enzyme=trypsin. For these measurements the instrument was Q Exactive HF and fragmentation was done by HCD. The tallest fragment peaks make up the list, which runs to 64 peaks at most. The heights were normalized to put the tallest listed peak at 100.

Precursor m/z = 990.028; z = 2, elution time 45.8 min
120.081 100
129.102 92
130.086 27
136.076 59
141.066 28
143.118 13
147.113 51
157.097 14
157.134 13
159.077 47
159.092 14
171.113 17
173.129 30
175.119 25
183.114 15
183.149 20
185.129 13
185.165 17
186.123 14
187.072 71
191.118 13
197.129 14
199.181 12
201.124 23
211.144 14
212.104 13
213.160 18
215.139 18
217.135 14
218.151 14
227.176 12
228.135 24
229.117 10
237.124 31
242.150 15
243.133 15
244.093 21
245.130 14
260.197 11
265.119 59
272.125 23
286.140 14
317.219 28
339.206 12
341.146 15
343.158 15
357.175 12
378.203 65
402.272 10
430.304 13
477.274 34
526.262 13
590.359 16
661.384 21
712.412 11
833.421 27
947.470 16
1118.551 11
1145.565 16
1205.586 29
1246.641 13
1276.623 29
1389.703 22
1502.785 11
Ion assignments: {"147.113": "y1 +K", "218.151": "y2 +A", "402.272": "y4 +AL", "833.421": "y8", "1118.551": "y11 +EGV", "1205.586": "y12 +S", "1276.623": "y13 +A", "1389.703": "y14 +L", "1502.785": "y15 +I", "265.119": "b2 +TY", "378.203": "b3 +L", "477.274": "b4 +V", "590.359": "b5 +I", "129.102": "y1-18", "130.086": "y1-17", "201.124": "y2-17", "237.124": "a2", "272.125": "int. VGD", "286.140": "int. EGV", "136.076": "immonium Y"}
Putative IDs:
  TYLVILASEGVGDMQALAK, probability 0.99
PTMs: none | Calculated mass: 1978.0445 Da | Measured neutral mass: 1978.041 Da | Order not fixed by the main ion series: T1-Y2, E9-V11, G12-Q15, A16-L17